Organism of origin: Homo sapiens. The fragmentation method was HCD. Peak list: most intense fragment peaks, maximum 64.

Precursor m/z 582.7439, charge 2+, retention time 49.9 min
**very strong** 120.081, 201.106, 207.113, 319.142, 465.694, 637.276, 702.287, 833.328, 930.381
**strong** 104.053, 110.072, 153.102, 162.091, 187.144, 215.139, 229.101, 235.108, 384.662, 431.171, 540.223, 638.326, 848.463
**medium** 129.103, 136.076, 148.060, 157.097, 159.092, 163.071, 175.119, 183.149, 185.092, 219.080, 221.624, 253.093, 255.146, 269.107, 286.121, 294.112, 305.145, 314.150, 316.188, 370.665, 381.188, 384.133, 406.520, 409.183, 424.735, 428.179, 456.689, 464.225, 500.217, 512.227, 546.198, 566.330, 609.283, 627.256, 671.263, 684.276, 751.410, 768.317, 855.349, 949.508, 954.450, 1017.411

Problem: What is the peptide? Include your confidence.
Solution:
1. FSPMGVDHMSG | 99%

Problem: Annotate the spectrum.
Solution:
* 163.071 = y2
* 294.112 = y3
* 431.171 = y4
* 546.198 = y5
* 702.287 = y7
* 833.328 = y8
* 930.381 = y9
* 465.694 = y9^2
* 1017.411 = y10
* 235.108 = b2
* 627.256 = y6-H2O
* 684.276 = y7-H2O
* 456.689 = y9-H2O^2
* 314.150 = b3-H2O
* 207.113 = a2
* 129.103 = int(GV-CO)
* 157.097 = int(GV)
* 185.092 = int(SP)
* 201.106 = int(PM-CO)
* 219.080 = int(MS)
* 229.101 = int(PM)
* 253.093 = int(DH)
* 269.107 = int(HM)
* 286.121 = int(PMG)
* 384.133 = int(DHM)
* 409.183 = int(GVDH)
* 500.217 = int(PMGVD)
* 637.276 = int(PMGVDH)
* 104.053 = imm. M
* 110.072 = imm. H
* 120.081 = imm. F

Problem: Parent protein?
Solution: ELAV-like protein 1 (ELAVL1, Q15717), residues 220 to 230.

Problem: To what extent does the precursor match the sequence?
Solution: Compared with the calculated m/z (582.7443), the error amounts to -0.6 ppm.